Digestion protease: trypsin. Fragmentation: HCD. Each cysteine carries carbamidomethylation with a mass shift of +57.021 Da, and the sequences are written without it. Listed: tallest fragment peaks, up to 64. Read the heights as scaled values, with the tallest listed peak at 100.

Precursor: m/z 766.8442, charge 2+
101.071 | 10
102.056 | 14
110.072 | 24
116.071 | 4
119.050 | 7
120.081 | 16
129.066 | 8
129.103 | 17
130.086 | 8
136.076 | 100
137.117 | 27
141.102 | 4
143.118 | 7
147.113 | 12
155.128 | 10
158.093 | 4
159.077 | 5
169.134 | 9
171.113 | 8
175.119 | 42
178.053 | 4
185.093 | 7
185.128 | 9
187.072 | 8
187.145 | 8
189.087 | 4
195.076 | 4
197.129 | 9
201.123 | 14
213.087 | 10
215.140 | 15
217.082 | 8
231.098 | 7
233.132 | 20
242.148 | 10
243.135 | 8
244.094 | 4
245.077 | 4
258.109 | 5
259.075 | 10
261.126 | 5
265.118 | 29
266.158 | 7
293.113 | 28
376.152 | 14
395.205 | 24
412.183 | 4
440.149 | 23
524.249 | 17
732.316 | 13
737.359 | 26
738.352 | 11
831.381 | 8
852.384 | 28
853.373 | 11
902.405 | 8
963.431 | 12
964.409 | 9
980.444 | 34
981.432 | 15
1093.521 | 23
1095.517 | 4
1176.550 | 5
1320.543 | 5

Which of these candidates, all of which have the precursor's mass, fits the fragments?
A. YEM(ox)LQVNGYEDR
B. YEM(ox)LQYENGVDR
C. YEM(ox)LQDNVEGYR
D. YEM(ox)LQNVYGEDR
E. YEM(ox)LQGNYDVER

Option C, YEM(ox)LQDNVEGYR.

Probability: 0.99
Peak labels: 175.12: y1; 395.21: y3; 524.25: y4; 737.36: y6; 852.38: y7; 980.44: y8; 1093.52: y9; 293.11: b2; 440.15: b3; 158.09: y1-17; 376.15: b3-64; 732.32: b6-64; 265.12: a2; 159.08: int(EG-28); 187.07: int(EG); 233.13: int(M(ox)L-28); 242.15: int(LQ); 244.09: int(QD); 261.13: int(M(ox)L); 101.07: Q immonium; 102.06: E immonium; 136.08: Y immonium